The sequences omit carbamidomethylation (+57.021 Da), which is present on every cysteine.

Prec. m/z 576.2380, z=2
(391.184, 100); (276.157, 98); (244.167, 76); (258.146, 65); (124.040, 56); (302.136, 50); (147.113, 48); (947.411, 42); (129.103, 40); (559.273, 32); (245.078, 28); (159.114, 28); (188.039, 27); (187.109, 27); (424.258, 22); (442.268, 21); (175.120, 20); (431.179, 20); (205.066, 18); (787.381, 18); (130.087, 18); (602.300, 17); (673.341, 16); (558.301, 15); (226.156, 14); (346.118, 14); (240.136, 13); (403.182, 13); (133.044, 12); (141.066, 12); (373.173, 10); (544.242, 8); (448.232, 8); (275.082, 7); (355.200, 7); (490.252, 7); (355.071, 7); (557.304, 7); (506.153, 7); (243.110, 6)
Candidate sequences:
1. GM(ox)CNACPTPK (almost certain)
Modified residues: oxidation on M2
Theoretical neutral mass: 1150.4569 Da
Precursor mass error: +3.9 ppm
Share of listed intensity explained: 38%
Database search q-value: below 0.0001
Precursor neutral mass: 1150.461 Da
Order taken from the database: G1-M2, P7-T8
Labelled peaks: y1 147.113 | y2 244.167 | y4 442.268 | y5 602.300 | y6 673.341 | y7 787.381 | y8 947.411 | b2 205.066 | y1-H2O 129.103 | y1-NH3 130.087 | y2-H2O 226.156 | y4-H2O 424.258 | b2-CH4SO 141.066 | precursor-CH4SO++ 544.242 | internal-CNA 346.118 | internal-CNAC 506.153 | imm. C(cam) 133.044

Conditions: The sample was prepared from Arabidopsis thaliana. Conditions of this sample: strain: Col-0; genotype: wild type; material: seedlings (cotyledons); treatment: none (no lincomycin); time: 6 days after sowing; extract: soluble protein fraction. The digesting enzyme was trypsin. The spectra were recorded on Q Exactive.